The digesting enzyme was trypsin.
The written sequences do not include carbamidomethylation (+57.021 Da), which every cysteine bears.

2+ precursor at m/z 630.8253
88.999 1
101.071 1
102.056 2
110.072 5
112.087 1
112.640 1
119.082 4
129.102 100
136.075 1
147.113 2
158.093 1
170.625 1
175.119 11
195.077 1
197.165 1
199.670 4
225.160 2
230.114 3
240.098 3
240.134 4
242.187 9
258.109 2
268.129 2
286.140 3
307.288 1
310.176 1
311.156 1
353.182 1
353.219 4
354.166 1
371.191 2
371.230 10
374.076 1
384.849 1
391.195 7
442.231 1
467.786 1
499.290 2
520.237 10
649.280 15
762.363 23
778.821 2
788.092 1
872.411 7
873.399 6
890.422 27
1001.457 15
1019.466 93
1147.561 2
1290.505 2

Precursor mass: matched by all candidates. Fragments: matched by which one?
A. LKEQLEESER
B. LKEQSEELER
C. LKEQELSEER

LKEQLEESER (A). Totals of matched b and y ions: 11 for A, 8 for B and 9 for C.

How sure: firm, 99%
Ions assigned:
ion	m/z
immonium Q	101.071
immonium E	102.056
immonium R-NH3	112.087
y1-NH3	158.093
y1	175.119
b2-NH3	225.160
int EQ-CO	230.114
int EQ-H2O	240.098
b2	242.187
int EQ	258.109
int EQL-H2O	353.182
b3-H2O	353.219
int EQL	371.191
b3	371.230
y3	391.195
b4	499.290
y4	520.237
y5	649.280
y6	762.363
y7-H2O	872.411
y7-NH3	873.399
y7	890.422
y8-H2O	1001.457
y8	1019.466
y9	1147.561